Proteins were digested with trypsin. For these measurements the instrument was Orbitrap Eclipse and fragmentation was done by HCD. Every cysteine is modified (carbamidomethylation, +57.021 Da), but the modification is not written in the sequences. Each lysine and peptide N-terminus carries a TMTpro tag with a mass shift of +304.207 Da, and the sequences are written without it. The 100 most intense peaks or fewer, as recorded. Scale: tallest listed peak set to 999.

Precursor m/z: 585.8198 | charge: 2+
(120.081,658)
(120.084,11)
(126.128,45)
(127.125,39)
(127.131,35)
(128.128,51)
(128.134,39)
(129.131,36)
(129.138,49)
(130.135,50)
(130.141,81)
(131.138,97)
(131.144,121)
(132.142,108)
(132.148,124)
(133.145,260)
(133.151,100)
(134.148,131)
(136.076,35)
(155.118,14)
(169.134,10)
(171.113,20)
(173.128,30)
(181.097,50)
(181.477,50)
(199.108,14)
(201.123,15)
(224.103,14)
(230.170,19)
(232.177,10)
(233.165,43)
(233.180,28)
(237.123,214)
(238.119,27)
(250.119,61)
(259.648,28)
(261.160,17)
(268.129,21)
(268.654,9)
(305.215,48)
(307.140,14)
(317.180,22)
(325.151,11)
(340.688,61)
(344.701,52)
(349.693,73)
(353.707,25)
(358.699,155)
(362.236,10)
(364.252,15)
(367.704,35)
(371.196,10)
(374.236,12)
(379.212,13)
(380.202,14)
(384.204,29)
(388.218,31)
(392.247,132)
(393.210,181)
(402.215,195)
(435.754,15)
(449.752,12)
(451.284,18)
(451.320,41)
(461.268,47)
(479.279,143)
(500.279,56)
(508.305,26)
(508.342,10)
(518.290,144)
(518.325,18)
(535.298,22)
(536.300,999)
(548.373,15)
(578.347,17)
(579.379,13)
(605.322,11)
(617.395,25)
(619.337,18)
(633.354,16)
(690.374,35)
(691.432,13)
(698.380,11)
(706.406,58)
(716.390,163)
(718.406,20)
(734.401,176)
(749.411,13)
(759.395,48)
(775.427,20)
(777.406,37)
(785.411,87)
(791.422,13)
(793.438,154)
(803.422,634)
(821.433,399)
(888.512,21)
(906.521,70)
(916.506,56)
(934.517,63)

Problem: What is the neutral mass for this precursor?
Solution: With 1.00728 as the proton mass, (m/z − 1.00728) × 2 = 1169.625 Da.

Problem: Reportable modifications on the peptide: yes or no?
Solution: No, none.

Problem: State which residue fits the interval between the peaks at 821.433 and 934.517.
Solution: The gap comes to 113.084. The residue that fits is leucine or isoleucine (L/I), residue mass 113.084.

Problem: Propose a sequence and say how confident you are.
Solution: SSGPTSLFA (firm, 99%)

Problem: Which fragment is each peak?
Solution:
m/z 536.300: b3
m/z 120.081: immonium F
m/z 803.422: b6-18
m/z 821.433: b6
m/z 133.145: reporter
m/z 237.123: y2
m/z 734.401: b5
m/z 716.390: b5-18
m/z 793.438: a6
m/z 518.290: b3-18
m/z 479.279: b2
m/z 392.247: b1
m/z 134.148: reporter
m/z 132.148: reporter
m/z 131.144: reporter
m/z 132.142: reporter
m/z 133.151: reporter
m/z 131.138: reporter
m/z 130.141: reporter
m/z 906.521: a7
m/z 934.517: b7
m/z 706.406: a5
m/z 916.506: b7-18
m/z 128.128: reporter
m/z 181.097: int PT-18
m/z 130.135: reporter
m/z 129.138: reporter
m/z 305.215: cleaved tag
m/z 461.268: b2-18
m/z 126.128: reporter
m/z 233.165: int LF-28
m/z 127.125: reporter
m/z 128.134: reporter
m/z 129.131: reporter
m/z 127.131: reporter
m/z 173.128: int SL-28
m/z 508.305: a3
m/z 171.113: int PT-28
m/z 451.284: a2
m/z 261.160: int LF
m/z 633.354: b4
m/z 364.252: a1
m/z 201.123: int SL
m/z 199.108: int PT

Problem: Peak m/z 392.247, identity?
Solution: That's b1 at m/z 392.247, in other words the first residue (S), charge 1+.